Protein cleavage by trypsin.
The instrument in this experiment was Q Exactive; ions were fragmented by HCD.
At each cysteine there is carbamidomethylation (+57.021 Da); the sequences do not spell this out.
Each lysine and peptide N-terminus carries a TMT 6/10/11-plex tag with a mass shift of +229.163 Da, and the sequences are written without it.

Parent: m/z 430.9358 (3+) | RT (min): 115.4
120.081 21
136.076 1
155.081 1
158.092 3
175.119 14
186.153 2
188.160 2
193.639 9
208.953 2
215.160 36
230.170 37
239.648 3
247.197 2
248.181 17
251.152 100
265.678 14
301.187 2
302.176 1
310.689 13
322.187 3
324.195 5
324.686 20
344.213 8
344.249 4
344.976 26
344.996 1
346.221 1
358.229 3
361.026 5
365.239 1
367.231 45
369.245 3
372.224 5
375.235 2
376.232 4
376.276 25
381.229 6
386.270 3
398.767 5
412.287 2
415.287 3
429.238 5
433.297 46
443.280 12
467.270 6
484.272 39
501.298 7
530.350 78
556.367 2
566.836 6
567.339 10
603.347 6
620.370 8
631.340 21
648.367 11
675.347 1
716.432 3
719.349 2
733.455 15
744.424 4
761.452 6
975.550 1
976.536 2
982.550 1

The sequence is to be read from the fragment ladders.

Precursor neutral mass is 1289.786 Da (m/z 430.9358, charge state 3+).

y ladder (C-terminus first), start = water + proton (19.018):
y1 376.276: +357.258 = K(+229.16)
y2 433.297: +57.021 = G
y3 530.350: +97.053 = P
What remains between the final y ion and the whole peptide (MH+)? 760.44 = a stretch that the mass alone does not identify

Start at 1.007 (a proton) and follow the b series from the N-terminus:
b1 386.270: +385.263 = R with the terminal +229.16
b2 501.298: +115.028 = D
b3 648.367: +147.069 = F
b4 761.452: +113.085 = L/I
Last b ion to whole peptide (MH+, less water): 511.33 = a stretch that the mass alone does not identify

The match is the peptide RDFIPGK. Its calculated mass is 1289.786 Da. Telling L from I takes more than these masses.

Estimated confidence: 99%
Fragment matches: 120.081 is immonium F | 155.081 is int. PG | 193.639 is b1^2 | 230.170 is cleaved tag | 251.152 is b2^2 | 265.678 is y3^2 | 324.686 is b3^2 | 372.224 is b4-H2O^2 | 376.276 is y1 | 381.229 is b4^2 | 386.270 is b1 | 415.287 is y2-H2O | 433.297 is y2 | 484.272 is b2-NH3 | 501.298 is b2 | 530.350 is y3 | 620.370 is a3 | 631.340 is b3-NH3 | 648.367 is b3 | 733.455 is a4 | 744.424 is b4-NH3 | 761.452 is b4